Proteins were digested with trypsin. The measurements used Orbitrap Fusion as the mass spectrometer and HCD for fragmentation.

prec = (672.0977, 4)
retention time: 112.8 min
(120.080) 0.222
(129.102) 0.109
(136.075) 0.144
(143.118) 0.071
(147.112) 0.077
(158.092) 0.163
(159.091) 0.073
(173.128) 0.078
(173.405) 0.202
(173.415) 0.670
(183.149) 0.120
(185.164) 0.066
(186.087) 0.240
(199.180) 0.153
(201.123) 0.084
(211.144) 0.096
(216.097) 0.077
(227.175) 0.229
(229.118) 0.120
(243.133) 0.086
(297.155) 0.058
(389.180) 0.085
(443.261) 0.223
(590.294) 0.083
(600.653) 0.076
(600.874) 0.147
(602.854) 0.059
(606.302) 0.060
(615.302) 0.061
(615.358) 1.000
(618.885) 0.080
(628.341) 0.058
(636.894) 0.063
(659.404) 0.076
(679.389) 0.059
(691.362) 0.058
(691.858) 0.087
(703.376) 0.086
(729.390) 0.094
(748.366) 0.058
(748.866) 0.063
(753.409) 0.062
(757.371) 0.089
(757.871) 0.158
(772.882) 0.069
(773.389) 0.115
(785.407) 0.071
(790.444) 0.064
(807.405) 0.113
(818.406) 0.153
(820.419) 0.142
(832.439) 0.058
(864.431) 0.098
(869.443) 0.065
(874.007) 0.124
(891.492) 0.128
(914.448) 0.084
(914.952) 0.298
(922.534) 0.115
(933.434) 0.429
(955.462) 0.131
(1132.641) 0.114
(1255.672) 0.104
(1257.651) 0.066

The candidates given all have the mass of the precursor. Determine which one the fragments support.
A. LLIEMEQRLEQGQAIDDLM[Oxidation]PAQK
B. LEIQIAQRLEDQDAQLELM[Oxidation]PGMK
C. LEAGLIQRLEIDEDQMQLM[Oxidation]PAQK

LLIEMEQRLEQGQAIDDLM[Oxidation]PAQK, candidate A.

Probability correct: 0.99
Peaks accounted for: y1 147.112, y4 443.261, y5 590.294, y6 703.376, y7 818.406, y8 933.434, y16(2+) 914.952, b2 227.175, b6 729.390, b10 1255.672, b10(2+) 628.341, b14(2+) 820.419, y1-H2O 129.102, a2 199.180, PAQ internal 297.155